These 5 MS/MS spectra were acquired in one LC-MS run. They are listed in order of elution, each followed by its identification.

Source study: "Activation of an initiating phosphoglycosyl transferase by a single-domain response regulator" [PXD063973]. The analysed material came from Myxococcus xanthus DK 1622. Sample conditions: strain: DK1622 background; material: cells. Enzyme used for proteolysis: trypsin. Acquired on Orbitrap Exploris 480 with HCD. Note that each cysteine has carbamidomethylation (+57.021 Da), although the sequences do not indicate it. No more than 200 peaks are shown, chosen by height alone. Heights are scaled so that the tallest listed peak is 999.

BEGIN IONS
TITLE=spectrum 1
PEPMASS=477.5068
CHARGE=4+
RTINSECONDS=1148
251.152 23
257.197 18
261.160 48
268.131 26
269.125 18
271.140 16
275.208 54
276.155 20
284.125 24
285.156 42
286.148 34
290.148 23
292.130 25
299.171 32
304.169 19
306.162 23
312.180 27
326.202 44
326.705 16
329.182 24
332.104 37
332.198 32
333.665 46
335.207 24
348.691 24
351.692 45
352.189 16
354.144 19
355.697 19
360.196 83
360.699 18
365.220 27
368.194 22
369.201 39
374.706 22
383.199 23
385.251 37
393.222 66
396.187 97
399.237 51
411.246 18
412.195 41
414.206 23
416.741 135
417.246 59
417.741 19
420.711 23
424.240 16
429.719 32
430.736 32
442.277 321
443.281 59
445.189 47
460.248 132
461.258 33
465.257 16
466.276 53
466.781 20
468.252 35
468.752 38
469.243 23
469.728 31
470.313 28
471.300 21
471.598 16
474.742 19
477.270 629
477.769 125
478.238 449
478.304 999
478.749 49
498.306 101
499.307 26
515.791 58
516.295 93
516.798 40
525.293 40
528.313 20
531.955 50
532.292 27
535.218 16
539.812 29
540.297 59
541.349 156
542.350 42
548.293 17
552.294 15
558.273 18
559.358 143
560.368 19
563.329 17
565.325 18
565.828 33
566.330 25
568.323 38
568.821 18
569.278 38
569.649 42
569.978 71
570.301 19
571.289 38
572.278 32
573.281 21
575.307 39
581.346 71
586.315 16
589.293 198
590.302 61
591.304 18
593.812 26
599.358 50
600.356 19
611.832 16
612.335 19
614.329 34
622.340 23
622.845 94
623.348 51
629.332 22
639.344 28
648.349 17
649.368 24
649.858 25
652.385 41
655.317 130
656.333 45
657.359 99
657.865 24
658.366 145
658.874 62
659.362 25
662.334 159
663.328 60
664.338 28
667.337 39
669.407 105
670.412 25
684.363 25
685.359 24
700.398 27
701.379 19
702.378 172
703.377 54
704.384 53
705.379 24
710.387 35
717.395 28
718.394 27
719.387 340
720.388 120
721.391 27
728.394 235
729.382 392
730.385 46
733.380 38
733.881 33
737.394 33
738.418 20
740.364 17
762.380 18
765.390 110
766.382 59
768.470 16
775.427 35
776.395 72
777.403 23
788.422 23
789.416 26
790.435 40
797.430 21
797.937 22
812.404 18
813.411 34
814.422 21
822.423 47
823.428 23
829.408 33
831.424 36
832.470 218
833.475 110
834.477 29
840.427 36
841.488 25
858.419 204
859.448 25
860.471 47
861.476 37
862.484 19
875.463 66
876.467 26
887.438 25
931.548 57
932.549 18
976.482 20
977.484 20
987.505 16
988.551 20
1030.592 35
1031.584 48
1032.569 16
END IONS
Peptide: AELKDQSGFVLCGNIKK, 0.99
Peak assignments: y2-H2O at 257.197; y2 at 275.208; y6^2+ at 360.196; y6^2+ isotope at 360.699; y7^2+ at 416.741; y7^2+ isotope at 417.246; y8^2+ at 466.276; y8^2+ isotope at 466.781; y14^3+ at 531.955; y14^3+ isotope at 532.292; y9^2+ at 539.812; y5 at 559.358; y10^2+ at 568.323; y10^2+ isotope at 568.821; y15^3+ at 569.649; y15^3+ isotope at 569.978; y11^2+ at 611.832; y11^2+ isotope at 612.335; b6-H2O at 667.337; y6 at 719.387; y6 isotope at 720.388; y6 2nd isotope at 721.391; y13^2+ at 733.380; y13^2+ isotope at 733.881; y14-H2O^2+ at 788.422; y14^2+ at 797.430; y14^2+ isotope at 797.937; b8 at 829.408; y7 at 832.470; y7 isotope at 833.475; y7 2nd isotope at 834.477; y8 at 931.548; y8 isotope at 932.549; b9 at 976.482; b9 isotope at 977.484
Likely interfering peptide: ERLVTELENQAK [z=3] - b3 at 399.237; b4 at 498.306; y5 at 589.293; b5 at 599.358; y6 at 702.378; b6 at 728.394; y7 at 831.424

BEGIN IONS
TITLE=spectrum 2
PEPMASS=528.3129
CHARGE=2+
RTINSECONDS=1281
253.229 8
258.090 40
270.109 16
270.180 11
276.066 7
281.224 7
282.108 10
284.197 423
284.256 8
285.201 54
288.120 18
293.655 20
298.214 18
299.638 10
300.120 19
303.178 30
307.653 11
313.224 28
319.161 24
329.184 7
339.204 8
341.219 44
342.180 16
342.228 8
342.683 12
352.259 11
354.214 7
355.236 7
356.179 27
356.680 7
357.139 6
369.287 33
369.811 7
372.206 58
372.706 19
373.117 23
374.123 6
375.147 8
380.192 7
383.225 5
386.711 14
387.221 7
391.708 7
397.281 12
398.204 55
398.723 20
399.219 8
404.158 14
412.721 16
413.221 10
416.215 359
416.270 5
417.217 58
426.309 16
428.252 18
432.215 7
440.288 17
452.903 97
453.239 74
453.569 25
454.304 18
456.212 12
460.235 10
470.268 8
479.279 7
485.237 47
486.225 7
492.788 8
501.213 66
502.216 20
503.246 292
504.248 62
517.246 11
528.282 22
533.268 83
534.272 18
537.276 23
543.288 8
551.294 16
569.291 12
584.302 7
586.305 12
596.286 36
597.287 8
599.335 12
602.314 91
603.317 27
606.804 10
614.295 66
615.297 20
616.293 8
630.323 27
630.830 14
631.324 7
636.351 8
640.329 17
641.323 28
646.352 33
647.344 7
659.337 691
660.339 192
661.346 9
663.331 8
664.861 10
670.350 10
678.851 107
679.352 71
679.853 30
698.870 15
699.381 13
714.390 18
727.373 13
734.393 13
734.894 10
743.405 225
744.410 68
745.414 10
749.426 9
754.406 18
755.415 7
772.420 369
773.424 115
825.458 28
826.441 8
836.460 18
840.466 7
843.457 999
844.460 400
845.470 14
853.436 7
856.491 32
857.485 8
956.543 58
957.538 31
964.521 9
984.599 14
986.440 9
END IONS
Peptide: VIALGVSPDGK, 0.90
Peak assignments: internal PDG at 270.109; internal LGV at 270.180; internal SPD-H2O at 282.108; b3 at 284.197; b3 isotope at 285.201; internal IAL at 298.214; internal SPD at 300.120; y3 at 319.161; internal ALGV at 341.219; internal IALG at 355.236; internal SPDG at 357.139; a4 at 369.287; y8^2+ at 386.711; b4 at 397.281; y4-H2O at 398.204; y4 at 416.215; y4 isotope at 417.217; a5 at 426.309; b5 at 454.304; y5-H2O at 485.237; y5 at 503.246; y5 isotope at 504.248; y6-H2O at 584.302; y6 at 602.314; y6 isotope at 603.317; y7-H2O at 641.323; y7 at 659.337; y7 isotope at 660.339; y7 2nd isotope at 661.346; y8-H2O at 754.406; y8-H2O isotope at 755.415; y8 at 772.420; y8 isotope at 773.424; y9 at 843.457; y9 isotope at 844.460; y9 2nd isotope at 845.470; y10 at 956.543; y10 isotope at 957.538

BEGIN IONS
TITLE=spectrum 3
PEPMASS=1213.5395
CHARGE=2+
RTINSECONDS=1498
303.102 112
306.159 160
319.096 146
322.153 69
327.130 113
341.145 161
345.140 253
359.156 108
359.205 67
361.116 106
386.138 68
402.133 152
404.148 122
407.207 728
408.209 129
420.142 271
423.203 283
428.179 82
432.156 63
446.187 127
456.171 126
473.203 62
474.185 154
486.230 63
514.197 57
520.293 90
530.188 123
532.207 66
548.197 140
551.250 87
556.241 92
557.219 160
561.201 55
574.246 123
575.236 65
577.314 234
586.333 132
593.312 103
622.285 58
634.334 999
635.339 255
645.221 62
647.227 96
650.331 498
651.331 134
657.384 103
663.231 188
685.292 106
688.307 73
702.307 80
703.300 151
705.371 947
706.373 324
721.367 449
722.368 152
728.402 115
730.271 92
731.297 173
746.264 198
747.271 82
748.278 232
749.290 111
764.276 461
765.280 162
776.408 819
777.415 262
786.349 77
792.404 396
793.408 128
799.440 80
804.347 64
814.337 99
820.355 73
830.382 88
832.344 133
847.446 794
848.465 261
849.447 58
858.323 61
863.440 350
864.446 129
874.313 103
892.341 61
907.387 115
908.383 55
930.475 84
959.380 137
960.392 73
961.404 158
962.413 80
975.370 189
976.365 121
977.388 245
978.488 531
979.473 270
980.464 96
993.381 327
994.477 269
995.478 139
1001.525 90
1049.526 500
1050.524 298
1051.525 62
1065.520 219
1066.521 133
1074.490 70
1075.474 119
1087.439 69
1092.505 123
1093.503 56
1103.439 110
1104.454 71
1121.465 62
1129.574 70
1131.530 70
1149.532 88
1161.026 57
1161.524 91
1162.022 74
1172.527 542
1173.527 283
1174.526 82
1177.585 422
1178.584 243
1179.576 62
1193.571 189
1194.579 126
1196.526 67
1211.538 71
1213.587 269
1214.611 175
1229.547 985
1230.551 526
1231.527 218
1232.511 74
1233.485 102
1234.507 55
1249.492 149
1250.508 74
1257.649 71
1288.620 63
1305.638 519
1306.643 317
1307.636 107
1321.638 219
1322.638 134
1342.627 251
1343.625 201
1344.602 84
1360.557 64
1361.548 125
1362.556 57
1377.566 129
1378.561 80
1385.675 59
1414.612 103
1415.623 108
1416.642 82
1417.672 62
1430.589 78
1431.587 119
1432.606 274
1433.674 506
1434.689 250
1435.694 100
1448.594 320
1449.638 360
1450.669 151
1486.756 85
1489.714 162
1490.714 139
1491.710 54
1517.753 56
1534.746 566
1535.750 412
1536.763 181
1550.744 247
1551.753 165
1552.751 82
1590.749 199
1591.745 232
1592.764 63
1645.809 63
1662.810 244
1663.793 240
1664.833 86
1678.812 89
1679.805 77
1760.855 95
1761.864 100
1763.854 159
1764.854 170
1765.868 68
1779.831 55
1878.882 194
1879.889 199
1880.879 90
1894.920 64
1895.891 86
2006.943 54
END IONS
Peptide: (ac)-M(ox)ETQDTQTQQQAMAAAGGITMR, 0.99
Peak assignments: y2 at 306.159; b2 at 319.096; internal TQD-H2O at 327.130; internal ETQ-H2O at 341.145; internal TQD at 345.140; internal ETQ at 359.156; b3-H2O at 402.133; y3 at 407.207; y3 isotope at 408.209; b3 at 420.142; internal TQDT at 446.187; internal ETQD at 474.185; internal QTQQ at 486.230; y4 at 520.293; b4-H2O at 530.188; b4 at 548.197; y5 at 577.314; y6 at 634.334; y6 isotope at 635.339; b5-H2O at 645.221; b5 at 663.231; y7 at 705.371; y7 isotope at 706.373; b6-H2O at 746.264; b6-H2O isotope at 747.271; b6 at 764.276; b6 isotope at 765.280; y8 at 776.408; y8 isotope at 777.415; y9 at 847.446; b7 at 892.341; b8-H2O at 975.370; b8-H2O isotope at 976.365; y10 at 978.488; b8 at 993.381; y11 at 1049.526; y11 isotope at 1050.524; y11 2nd isotope at 1051.525; b9-H2O at 1103.439; y12 at 1177.585; y12 isotope at 1178.584; b10 at 1249.492; y13-NH3 at 1288.620; y13 at 1305.638; y13 isotope at 1306.643; y13 2nd isotope at 1307.636; b11 at 1377.566; b11 isotope at 1378.561; b12-H2O at 1430.589; b12-H2O isotope at 1431.587; b12 at 1448.594; y15 at 1534.746; y15 isotope at 1535.750; y15 2nd isotope at 1536.763; y16 at 1662.810; y17 at 1763.854; y17 isotope at 1764.854; y17 2nd isotope at 1765.868; y18 at 1878.882; y18 isotope at 1879.889; y18 2nd isotope at 1880.879; y19 at 2006.943

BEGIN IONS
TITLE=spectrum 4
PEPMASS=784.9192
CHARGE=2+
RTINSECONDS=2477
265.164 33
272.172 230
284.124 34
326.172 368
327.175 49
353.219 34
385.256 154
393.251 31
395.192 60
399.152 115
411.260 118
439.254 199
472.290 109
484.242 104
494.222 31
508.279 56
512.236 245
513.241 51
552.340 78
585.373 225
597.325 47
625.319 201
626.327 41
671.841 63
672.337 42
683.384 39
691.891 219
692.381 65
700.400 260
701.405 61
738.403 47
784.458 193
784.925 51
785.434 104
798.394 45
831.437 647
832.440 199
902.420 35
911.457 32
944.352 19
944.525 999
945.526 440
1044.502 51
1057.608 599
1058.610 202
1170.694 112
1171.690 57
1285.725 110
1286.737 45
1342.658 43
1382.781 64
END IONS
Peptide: DAPDLILMDLSLPR, 0.99
Peak assignments: y2 at 272.172; b3 at 284.124; internal PDL at 326.172; internal PDL isotope at 327.175; y3 at 385.256; b4 at 399.152; internal LSLP at 411.260; internal PDLI at 439.254; y4 at 472.290; a5 at 484.242; b5-H2O at 494.222; b5 at 512.236; b5 isotope at 513.241; internal PDLIL at 552.340; y5 at 585.373; a6 at 597.325; b6 at 625.319; b6 isotope at 626.327; internal PDLILM at 683.384; y12^2+ at 691.891; y6 at 700.400; y6 isotope at 701.405; b7 at 738.403; precursor^2+ at 784.925; y7 at 831.437; y7 isotope at 832.440; y8 at 944.525; y8 isotope at 945.526; y9 at 1057.608; y9 isotope at 1058.610; y10 at 1170.694; y10 isotope at 1171.690; y11 at 1285.725; y11 isotope at 1286.737; y12 at 1382.781

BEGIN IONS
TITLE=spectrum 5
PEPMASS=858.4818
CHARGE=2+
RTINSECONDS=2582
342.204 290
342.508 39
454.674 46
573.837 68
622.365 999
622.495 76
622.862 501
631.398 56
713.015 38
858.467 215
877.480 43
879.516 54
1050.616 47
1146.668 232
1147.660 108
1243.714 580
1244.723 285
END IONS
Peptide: VIEMPPGITFPLFVR, 0.90
Peak assignments: b3 at 342.204; y10^2+ at 573.837; y11^2+ at 622.365; y11^2+ isotope at 622.862; y5 at 631.398; y7 at 879.516; y10 at 1146.668; y11 at 1243.714; y11 isotope at 1244.723